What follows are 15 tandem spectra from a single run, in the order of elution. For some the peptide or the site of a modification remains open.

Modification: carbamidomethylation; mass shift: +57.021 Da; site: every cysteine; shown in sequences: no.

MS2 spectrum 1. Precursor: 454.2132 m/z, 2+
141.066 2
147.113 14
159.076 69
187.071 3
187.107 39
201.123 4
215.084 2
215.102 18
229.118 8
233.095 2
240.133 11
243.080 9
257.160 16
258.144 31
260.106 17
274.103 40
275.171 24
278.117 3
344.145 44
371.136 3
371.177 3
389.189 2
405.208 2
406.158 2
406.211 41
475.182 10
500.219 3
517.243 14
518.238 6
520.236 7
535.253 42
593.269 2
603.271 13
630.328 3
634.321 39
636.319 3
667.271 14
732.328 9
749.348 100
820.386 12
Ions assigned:
| m/z | ion |
|---|---|
| 147.113 | y(1)+ |
| 275.171 | y(2)+ |
| 406.211 | y(3)+ |
| 535.253 | y(4)+ |
| 634.321 | y(5)+ |
| 749.348 | y(6)+ |
| 820.386 | y(7)+ |
| 159.076 | b(2)+ |
| 274.103 | b(3)+ |
| 257.160 | y(2)-H2O+ |
| 258.144 | y(2)-NH3+ |
| 517.243 | y(4)-H2O+ |
| 732.328 | y(6)-NH3+ |
| 141.066 | b(2)-H2O+ |
| 187.071 | int(AD) |
| 187.107 | int(DV-CO) |
| 201.123 | int(VE-CO) |
| 215.102 | int(DV) |
| 229.118 | int(VE) |
| 260.106 | int(MQ) |
| 344.145 | int(DVE) |
| 475.182 | int(DVEM) |
Candidate: SADVEMQK
Assignment confidence: very high, 99%
Next best: none close
Molecular formula: C36H62N10O15S
Protein match: ATP-dependent Clp protease ATP-binding subunit ClpX (clpX, Q6MH12)
Stretches of unproven order: none

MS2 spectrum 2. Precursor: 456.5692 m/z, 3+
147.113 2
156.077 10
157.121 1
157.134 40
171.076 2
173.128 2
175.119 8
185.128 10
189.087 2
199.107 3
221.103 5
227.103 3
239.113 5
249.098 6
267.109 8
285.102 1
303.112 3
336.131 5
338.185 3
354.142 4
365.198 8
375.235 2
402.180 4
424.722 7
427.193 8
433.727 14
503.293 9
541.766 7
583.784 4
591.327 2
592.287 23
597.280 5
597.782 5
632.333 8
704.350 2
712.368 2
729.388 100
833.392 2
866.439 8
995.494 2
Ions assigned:
| m/z | ion |
|---|---|
| 175.119 | y(1)+ |
| 375.235 | y(3)+ |
| 503.293 | y(4)+ |
| 632.333 | y(5)+ |
| 729.388 | y(6)+ |
| 365.198 | y(6)++ |
| 866.439 | y(7)+ |
| 433.727 | y(7)++ |
| 995.494 | y(8)+ |
| 541.766 | y(9)++ |
| 592.287 | y(10)++ |
| 185.128 | b(2)+ |
| 712.368 | y(6)-NH3+ |
| 424.722 | y(7)-H2O++ |
| 157.134 | a(2)+ |
| 171.076 | int(TS-H2O) |
| 189.087 | int(TS) |
| 199.107 | int(PE-CO) |
| 227.103 | int(PE) |
| 239.113 | int(EH-CO) |
| 249.098 | int(EH-H2O) |
| 267.109 | int(EH) |
| 336.131 | int(SEH-H2O) |
| 354.142 | int(SEH) |
Candidate: ALTSEHPEQSLR
Assignment confidence: very high, 99%
Next best: none close
Molecular formula: C57H94N18O21
Protein match: Uncharacterized protein (Bd0095, Q6MRI4)
Stretches of unproven order: A1-L2, S10-L11

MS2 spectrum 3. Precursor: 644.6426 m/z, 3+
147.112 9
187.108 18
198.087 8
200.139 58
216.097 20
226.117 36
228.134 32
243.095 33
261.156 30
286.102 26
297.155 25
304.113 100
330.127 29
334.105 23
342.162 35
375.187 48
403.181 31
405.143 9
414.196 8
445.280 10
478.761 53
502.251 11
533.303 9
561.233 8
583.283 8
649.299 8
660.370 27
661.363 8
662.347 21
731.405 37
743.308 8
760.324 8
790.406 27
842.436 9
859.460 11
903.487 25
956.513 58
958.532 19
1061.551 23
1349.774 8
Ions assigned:
| m/z | ion |
|---|---|
| 147.112 | y(1)+ |
| 261.156 | y(2)+ |
| 445.280 | y(4)+ |
| 660.370 | y(6)+ |
| 731.405 | y(7)+ |
| 859.460 | y(8)+ |
| 956.513 | y(9)+ |
| 478.761 | y(9)++ |
| 228.134 | b(2)+ |
| 414.196 | b(4)+ |
| 561.233 | b(5)+ |
| 760.324 | b(7)+ |
| 842.436 | y(8)-NH3+ |
| 743.308 | b(7)-NH3+ |
| 200.139 | a(2)+ |
| 297.155 | int(PQA) |
| 334.105 | int(DAM(+15.99)) |
| 405.143 | int(DAM(+15.99)A) |
| 583.283 | int(PQASQA) |
Candidate: NIDAM(+15.99)AQSEPQASQAINK
Assignment confidence: very high, 99%
Next best: none close
Molecular formula: C78H130N24O31S
Protein match: Myristoyl transferase (B9G79_05555, A0A1Z3N6P3)
Stretches of unproven order: N1-I2, D3-A4, A6-Q7, S8-E9, S13-Q14, A15-I16
Probably co-isolated: INGTLQETTVGR, 2+, precursor 644.85. Ions: y(5)+ 533.303, y(6)+ 662.347, y(7)+ 790.406, y(8)+ 903.487, y(10)+ 1061.551

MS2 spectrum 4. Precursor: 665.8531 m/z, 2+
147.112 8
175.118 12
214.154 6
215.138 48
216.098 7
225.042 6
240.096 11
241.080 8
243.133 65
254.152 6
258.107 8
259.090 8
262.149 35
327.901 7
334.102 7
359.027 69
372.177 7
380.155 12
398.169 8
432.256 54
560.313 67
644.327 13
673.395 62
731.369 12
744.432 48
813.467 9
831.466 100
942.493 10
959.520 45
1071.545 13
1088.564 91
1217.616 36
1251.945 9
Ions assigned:
| m/z | ion |
|---|---|
| 175.118 | y(1)+ |
| 262.149 | y(2)+ |
| 432.256 | y(4)+ |
| 560.313 | y(5)+ |
| 673.395 | y(6)+ |
| 744.432 | y(7)+ |
| 831.466 | y(8)+ |
| 959.520 | y(9)+ |
| 1088.564 | y(10)+ |
| 1217.616 | y(11)+ |
| 243.133 | b(2)+ |
| 372.177 | b(3)+ |
| 942.493 | y(9)-NH3+ |
| 1071.545 | y(10)-NH3+ |
| 215.138 | a(2)+ |
| 216.098 | int(QS) |
| 240.096 | int(EQ-H2O) |
| 241.080 | int(EE-H2O) |
| 258.107 | int(EQ) |
| 259.090 | int(EE) |
Candidate: IEEQSAIQGISR
Assignment confidence: very high, 99%
Next best: none close
Molecular formula: C55H95N17O21
Protein match: Acriflavin resistance protein (acrD, Q6MNU1)
Stretches of unproven order: G9-I10

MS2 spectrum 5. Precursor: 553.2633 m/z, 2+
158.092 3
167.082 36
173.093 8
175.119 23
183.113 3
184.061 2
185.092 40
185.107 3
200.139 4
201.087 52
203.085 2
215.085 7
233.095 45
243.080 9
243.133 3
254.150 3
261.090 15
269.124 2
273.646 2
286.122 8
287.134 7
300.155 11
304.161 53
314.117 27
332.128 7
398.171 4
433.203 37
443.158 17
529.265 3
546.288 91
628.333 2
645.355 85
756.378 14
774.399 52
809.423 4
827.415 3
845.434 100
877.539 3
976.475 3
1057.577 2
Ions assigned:
| m/z | ion |
|---|---|
| 175.119 | y(1)+ |
| 304.161 | y(2)+ |
| 433.203 | y(3)+ |
| 546.288 | y(4)+ |
| 273.646 | y(4)++ |
| 645.355 | y(5)+ |
| 774.399 | y(6)+ |
| 845.434 | y(7)+ |
| 976.475 | y(8)+ |
| 261.090 | b(2)+ |
| 332.128 | b(3)+ |
| 158.092 | y(1)-NH3+ |
| 287.134 | y(2)-NH3+ |
| 529.265 | y(4)-NH3+ |
| 628.333 | y(5)-NH3+ |
| 243.080 | b(2)-H2O+ |
| 314.117 | b(3)-H2O+ |
| 443.158 | b(4)-H2O+ |
| 233.095 | a(2)+ |
| 173.093 | int(AE-CO) |
| 201.087 | int(AE) |
| 203.085 | int(MA) |
| 243.133 | int(LE) |
| 300.155 | int(AEV) |
Candidate: EMAEVLEER
Assignment confidence: very high, 99%
Next best: none close
Molecular formula: C45H76N12O18S
Protein match: Methyl-accepting chemotaxis protein (mcpA, Q6URH8)
Stretches of unproven order: none

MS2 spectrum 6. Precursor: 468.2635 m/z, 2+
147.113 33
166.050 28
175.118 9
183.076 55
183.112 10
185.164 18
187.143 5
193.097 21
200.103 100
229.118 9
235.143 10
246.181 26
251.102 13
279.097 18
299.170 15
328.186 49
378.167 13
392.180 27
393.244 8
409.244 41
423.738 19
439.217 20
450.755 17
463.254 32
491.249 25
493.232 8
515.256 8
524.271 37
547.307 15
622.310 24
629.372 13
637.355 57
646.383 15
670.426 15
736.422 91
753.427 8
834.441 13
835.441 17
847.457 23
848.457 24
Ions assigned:
| m/z | ion |
|---|---|
| 147.113 | y(1)+ |
| 246.181 | y(2)+ |
| 409.244 | y(3)+ |
| 524.271 | y(4)+ |
| 637.355 | y(5)+ |
| 736.422 | y(6)+ |
| 200.103 | b(2)+ |
| 299.170 | b(3)+ |
| 847.457 | y(7)-NH3+ |
| 423.738 | y(7)-H2O++ |
| 183.076 | b(2)-NH3+ |
| 229.118 | int(LD) |
| 251.102 | int(DY-CO) |
| 279.097 | int(DY) |
| 328.186 | int(VLD) |
| 378.167 | int(DYV) |
| 392.180 | int(LDY) |
| 491.249 | int(VLDY) |
| 848.457 | y(7)-NH3+ M+1 |
Candidate: AQVLDYVK
Assignment confidence: very high, 99%
Next best: none close
Molecular formula: C43H70N10O13
Protein match: Proline--tRNA ligase (proS, Q6MIW2)
Stretches of unproven order: A1-Q2

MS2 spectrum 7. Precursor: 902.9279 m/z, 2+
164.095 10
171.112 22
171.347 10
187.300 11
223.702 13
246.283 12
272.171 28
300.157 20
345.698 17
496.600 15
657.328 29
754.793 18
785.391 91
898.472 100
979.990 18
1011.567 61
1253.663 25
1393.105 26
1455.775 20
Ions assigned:
| m/z | ion |
|---|---|
| 272.171 | y(2)+ |
| 657.328 | y(5)+ |
| 785.391 | y(6)+ |
| 898.472 | y(7)+ |
| 1011.567 | y(8)+ |
| 1253.663 | y(10)+ |
Candidate: FSDSDNQLIQEQQPR
Assignment confidence: high, 90%
Next best: none close
Molecular formula: C75H117N23O29
Protein match: histidine kinase (B9G79_06375, A0A1Z3N6Z3)
Stretches of unproven order: F1-D5, N6-Q7, E11-Q13, P14-R15

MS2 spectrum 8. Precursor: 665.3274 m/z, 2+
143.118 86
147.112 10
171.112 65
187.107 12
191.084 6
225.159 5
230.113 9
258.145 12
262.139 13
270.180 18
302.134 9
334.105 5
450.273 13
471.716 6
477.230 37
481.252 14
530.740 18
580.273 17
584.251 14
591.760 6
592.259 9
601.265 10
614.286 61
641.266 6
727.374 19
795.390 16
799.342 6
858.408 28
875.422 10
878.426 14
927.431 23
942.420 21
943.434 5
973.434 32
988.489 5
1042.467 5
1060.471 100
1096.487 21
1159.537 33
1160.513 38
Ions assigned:
| m/z | ion |
|---|---|
| 262.139 | y(2)+ |
| 477.230 | y(5)+ |
| 614.286 | y(6)+ |
| 727.374 | y(7)+ |
| 858.408 | y(8)+ |
| 973.434 | y(9)+ |
| 1060.471 | y(10)+ |
| 530.740 | y(10)++ |
| 1159.537 | y(11)+ |
| 580.273 | y(11)++ |
| 171.112 | b(2)+ |
| 270.180 | b(3)+ |
| 1042.467 | y(10)-H2O+ |
| 143.118 | a(2)+ |
| 187.107 | int(VS) |
| 302.134 | int(VSD) |
| 334.105 | int(SDM) |
Candidate: GLVSDMIHGGTKD
Assignment confidence: very high, 99%
Next best: none close
Molecular formula: C55H92N16O20S
Protein match: Putative Ni,Fe-hydrogenase I cytochrome b subunit (Bd1410, Q6MN52)
Stretches of unproven order: G1-L2, G9-T11, K12-D13
Probably co-isolated: AVSMM(+15.99)ETDGFVK, 2+, precursor 665.80. Ions: y(1)+ 147.112, b(3)+ 258.145, y(4)+ 450.273, y(7)+ 795.390, y(8)+ 942.420

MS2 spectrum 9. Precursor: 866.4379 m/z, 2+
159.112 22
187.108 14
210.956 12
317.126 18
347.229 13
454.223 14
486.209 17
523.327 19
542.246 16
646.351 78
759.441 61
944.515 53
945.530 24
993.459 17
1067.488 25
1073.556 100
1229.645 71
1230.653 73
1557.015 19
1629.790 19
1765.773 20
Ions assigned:
| m/z | ion |
|---|---|
| 347.229 | y(3)+ |
| 646.351 | y(6)+ |
| 759.441 | y(7)+ |
| 944.515 | y(9)+ |
| 1073.556 | y(10)+ |
| 1229.645 | y(12)+ |
| 187.108 | b(2)+ |
| 159.112 | a(2)+ |
| 317.126 | int(MGQ) |
| 1230.653 | y(12)+ M+1 |
Candidate: SVMGQGVEGQIGNQSLK
Assignment confidence: high, 90%
Next best: none close
Molecular formula: C71H122N22O26S
Protein match: Copper-transporting ATPase copA (copA, Q6ML02)
Stretches of unproven order: S1-V2, M3-Q5, G6-V7, G9-Q10, G12-Q14, S15-K17

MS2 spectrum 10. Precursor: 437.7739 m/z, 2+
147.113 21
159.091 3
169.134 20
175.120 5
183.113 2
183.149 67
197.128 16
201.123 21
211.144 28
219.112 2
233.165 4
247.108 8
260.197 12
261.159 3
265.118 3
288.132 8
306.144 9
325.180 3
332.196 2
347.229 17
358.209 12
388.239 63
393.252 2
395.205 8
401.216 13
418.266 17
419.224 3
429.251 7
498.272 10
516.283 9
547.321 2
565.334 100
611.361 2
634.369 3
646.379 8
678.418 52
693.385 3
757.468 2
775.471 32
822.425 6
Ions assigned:
| m/z | ion |
|---|---|
| 147.113 | y(1)+ |
| 260.197 | y(2)+ |
| 347.229 | y(3)+ |
| 418.266 | y(4)+ |
| 565.334 | y(5)+ |
| 678.418 | y(6)+ |
| 775.471 | y(7)+ |
| 388.239 | y(7)++ |
| 197.128 | b(2)+ |
| 201.123 | y(4)-NH3++ |
| 547.321 | y(5)-H2O+ |
| 757.468 | y(7)-H2O+ |
| 169.134 | a(2)+ |
| 183.149 | int(PI-CO) |
| 211.144 | int(PI) |
| 219.112 | int(FA) |
| 233.165 | int(IF-CO) |
| 261.159 | int(IF) |
| 288.132 | int(FAS-H2O) |
| 306.144 | int(FAS) |
| 332.196 | int(IFA) |
| 358.209 | int(PIF) |
| 429.251 | int(PIFA) |
| 516.283 | int(PIFAS) |
Candidate: VPIFASIK
Assignment confidence: very high, 99%
Next best: none close
Molecular formula: C43H71N9O10
Protein match: Chemotaxis protein (B9G79_06200, A0A1Z3N6W1)
Stretches of unproven order: none

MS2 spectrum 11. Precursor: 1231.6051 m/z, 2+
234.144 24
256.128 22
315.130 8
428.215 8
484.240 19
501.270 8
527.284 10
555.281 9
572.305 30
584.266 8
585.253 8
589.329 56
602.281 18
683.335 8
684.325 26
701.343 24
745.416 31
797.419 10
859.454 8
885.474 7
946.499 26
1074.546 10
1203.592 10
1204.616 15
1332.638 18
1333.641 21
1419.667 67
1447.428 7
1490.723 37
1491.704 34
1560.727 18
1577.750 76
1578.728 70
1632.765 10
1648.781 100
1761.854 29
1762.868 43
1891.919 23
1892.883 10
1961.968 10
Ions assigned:
| m/z | ion |
|---|---|
| 234.144 | y(2)+ |
| 589.329 | y(5)+ |
| 745.416 | y(7)+ |
| 859.454 | y(8)+ |
| 946.499 | y(9)+ |
| 1074.546 | y(10)+ |
| 1203.592 | y(11)+ |
| 1332.638 | y(12)+ |
| 1419.667 | y(13)+ |
| 1490.723 | y(14)+ |
| 1577.750 | y(15)+ |
| 1648.781 | y(16)+ |
| 1761.854 | y(17)+ |
| 1961.968 | y(19)+ |
| 501.270 | b(5)+ |
| 572.305 | b(6)+ |
| 701.343 | b(7)+ |
| 885.474 | b(9)+ |
| 1560.727 | y(15)-NH3+ |
| 256.128 | b(3)-H2O+ |
| 484.240 | b(5)-NH3+ |
| 555.281 | b(6)-NH3+ |
| 683.335 | b(7)-H2O+ |
| 684.325 | b(7)-NH3+ |
| 797.419 | b(8)-NH3+ |
| 315.130 | int(NAE) |
| 428.215 | int(LNAE) |
| 1333.641 | y(12)+ M+1 |
| 1762.868 | y(17)+ M+1 |
Candidate: VSSLNAEIASASEEQSNGVNQISK
Assignment confidence: very high, 99%
Next best: none close
Molecular formula: C100H168N30O42
Protein match: Methyl-accepting chemotaxis protein (mcpA, Q6URH8)
Stretches of unproven order: V1-N5, G18-V19, N20-I22, S23-K24

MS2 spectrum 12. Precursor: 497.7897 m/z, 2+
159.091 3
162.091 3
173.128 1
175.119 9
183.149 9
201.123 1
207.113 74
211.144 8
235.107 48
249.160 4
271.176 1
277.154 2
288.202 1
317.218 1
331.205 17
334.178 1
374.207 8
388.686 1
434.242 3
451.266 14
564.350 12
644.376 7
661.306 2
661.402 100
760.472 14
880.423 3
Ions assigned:
| m/z | ion |
|---|---|
| 175.119 | y(1)+ |
| 288.202 | y(2)+ |
| 451.266 | y(3)+ |
| 564.350 | y(4)+ |
| 661.402 | y(5)+ |
| 331.205 | y(5)++ |
| 760.472 | y(6)+ |
| 235.107 | b(2)+ |
| 334.178 | b(3)+ |
| 271.176 | y(2)-NH3+ |
| 434.242 | y(3)-NH3+ |
| 644.376 | y(5)-NH3+ |
| 207.113 | a(2)+ |
| 183.149 | int(PL-CO) |
| 211.144 | int(PL) |
| 249.160 | int(LY-CO) |
| 277.154 | int(LY) |
| 374.207 | int(PLY) |
Candidate: SFVPLYIR
Assignment confidence: very high, 99%
Next best: none close
Molecular formula: C49H75N11O11
Stretches of unproven order: S1-F2

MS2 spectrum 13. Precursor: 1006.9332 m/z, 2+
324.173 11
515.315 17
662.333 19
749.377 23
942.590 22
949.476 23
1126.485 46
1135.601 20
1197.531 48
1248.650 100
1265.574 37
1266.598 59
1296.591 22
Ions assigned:
| m/z | ion |
|---|---|
| 662.333 | y(6)+ |
| 1126.485 | y(10)+ |
| 1197.531 | y(11)+ |
| 1296.591 | y(12)+ |
Candidate: DSQADAEVASDFDSADLEK
Assignment confidence: low, 60%
Next best: none of these - low, 40%

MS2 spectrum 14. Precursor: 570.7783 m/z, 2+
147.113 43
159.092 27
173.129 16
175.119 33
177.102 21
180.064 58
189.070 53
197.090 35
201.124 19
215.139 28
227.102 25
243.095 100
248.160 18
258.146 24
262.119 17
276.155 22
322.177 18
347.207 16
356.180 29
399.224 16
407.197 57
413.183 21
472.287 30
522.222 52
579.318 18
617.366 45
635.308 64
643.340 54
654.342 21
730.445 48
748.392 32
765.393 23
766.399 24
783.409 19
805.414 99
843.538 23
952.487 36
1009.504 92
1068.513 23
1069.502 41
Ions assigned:
| m/z | ion |
|---|---|
| 147.113 | y(1)+ |
| 276.155 | y(2)+ |
| 407.197 | y(3)+ |
| 522.222 | y(4)+ |
| 635.308 | y(5)+ |
| 748.392 | y(6)+ |
| 805.414 | y(7)+ |
| 952.487 | y(8)+ |
| 1009.504 | y(9)+ |
| 189.070 | b(2)+ |
| 258.146 | y(2)-H2O+ |
| 262.119 | int(GFG) |
| 399.224 | int(GLLD) |
Candidate: MGFGLLDMEK
Assignment confidence: high, 90%
Next best: none close
Molecular formula: C50H81N11O15S2
Protein match: Uncharacterized protein (Bd2498, Q6MKA8)
Stretches of unproven order: none

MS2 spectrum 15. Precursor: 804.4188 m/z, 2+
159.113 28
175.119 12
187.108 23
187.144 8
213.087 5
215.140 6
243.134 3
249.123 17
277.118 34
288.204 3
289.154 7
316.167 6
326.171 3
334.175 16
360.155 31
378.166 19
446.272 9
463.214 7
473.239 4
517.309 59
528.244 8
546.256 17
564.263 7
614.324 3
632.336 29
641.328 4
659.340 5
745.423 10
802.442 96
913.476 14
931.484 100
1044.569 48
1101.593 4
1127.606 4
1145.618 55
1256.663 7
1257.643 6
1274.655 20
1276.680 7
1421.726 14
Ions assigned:
| m/z | ion |
|---|---|
| 175.119 | y(1)+ |
| 288.204 | y(2)+ |
| 446.272 | y(4)+ |
| 517.309 | y(5)+ |
| 632.336 | y(6)+ |
| 745.423 | y(7)+ |
| 802.442 | y(8)+ |
| 931.484 | y(9)+ |
| 1044.569 | y(10)+ |
| 1145.618 | y(11)+ |
| 1274.655 | y(12)+ |
| 1421.726 | y(13)+ |
| 187.108 | b(2)+ |
| 334.175 | b(3)+ |
| 463.214 | b(4)+ |
| 564.263 | b(5)+ |
| 614.324 | y(6)-H2O+ |
| 913.476 | y(9)-H2O+ |
| 1127.606 | y(11)-H2O+ |
| 1257.643 | y(12)-NH3+ |
| 316.167 | b(3)-H2O+ |
| 546.256 | b(5)-H2O+ |
| 659.340 | b(6)-H2O+ |
| 159.113 | a(2)+ |
| 187.144 | int(TI-CO) |
| 215.140 | int(TI) |
| 243.134 | int(IE) |
| 249.123 | int(FE-CO) |
| 277.118 | int(FE) |
| 360.155 | int(FET-H2O) |
| 378.166 | int(FET) |
Candidate: SVFETIEGLDAGTLR
Assignment confidence: very high, 99%
Next best: none close
Molecular formula: C70H114N18O25
Protein match: DapD protein (dapD, Q6MM68)
Stretches of unproven order: S1-V2, G12-T13

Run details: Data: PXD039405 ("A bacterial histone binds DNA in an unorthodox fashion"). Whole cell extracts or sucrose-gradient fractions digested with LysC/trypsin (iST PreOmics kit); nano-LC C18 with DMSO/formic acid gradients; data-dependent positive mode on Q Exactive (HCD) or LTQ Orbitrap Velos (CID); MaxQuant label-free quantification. Sample details: organism: Bdellovibrio bacteriovorus; material: cells; extract: whole cell extract; method: Q Exactive, HCD, 120 min gradient. Enzyme used for proteolysis: trypsin. These are HCD spectra.